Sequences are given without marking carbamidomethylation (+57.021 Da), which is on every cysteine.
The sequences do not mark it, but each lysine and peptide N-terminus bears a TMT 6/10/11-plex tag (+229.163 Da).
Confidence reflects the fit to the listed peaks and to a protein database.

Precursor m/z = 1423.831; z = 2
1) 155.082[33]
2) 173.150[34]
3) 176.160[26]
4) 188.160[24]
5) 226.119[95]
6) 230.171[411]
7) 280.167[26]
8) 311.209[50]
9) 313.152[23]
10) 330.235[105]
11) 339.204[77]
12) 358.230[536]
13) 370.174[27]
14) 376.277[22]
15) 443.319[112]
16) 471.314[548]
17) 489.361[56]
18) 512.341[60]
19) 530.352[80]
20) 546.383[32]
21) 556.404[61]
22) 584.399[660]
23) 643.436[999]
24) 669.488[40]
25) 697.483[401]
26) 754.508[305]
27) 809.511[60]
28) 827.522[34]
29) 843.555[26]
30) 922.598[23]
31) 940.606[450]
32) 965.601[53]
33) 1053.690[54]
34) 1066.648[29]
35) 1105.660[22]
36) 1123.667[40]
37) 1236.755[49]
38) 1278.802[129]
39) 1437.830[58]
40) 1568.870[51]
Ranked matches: {"QILLGPNTGLSGGMPGALPSLPGKI": 0.99}
Intensity explained: 95% | Bond coverage: 17 of 24 | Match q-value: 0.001 | Neutral mass: 2845.647 Da | Residues the ladder does not order: P6-N7, S11-G13, P15-A17, S20-L21, K24-I25
Ion assignments: 155.082 internal-GP, 226.119 internal-PGA, 230.171 cleaved tag, 313.152 internal-PNT, 330.235 a1, 339.204 internal-PGAL, 358.230 b1, 370.174 internal-GPNT, 443.319 a2, 471.314 b2, 489.361 y2, 512.341 internal-PGK, 546.383 y3, 556.404 a3, 584.399 b3, 643.436 y4, 669.488 a4, 697.483 b4, 754.508 b5, 809.511 internal-PSLPGK, 843.555 y6, 922.598 y7-H2O, 940.606 y7, 965.601 b7, 1053.690 y8, 1066.648 b8, 1105.660 b9-H2O, 1123.667 b9, 1236.755 b10, 1278.802 y11, 1437.830 b13, 1568.870 b14

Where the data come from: Sample origin: Homo sapiens. The proteins had been digested by trypsin. The data come from Q Exactive HF-X. Fragments with a clear isotope pattern were recalculated as singly charged ions.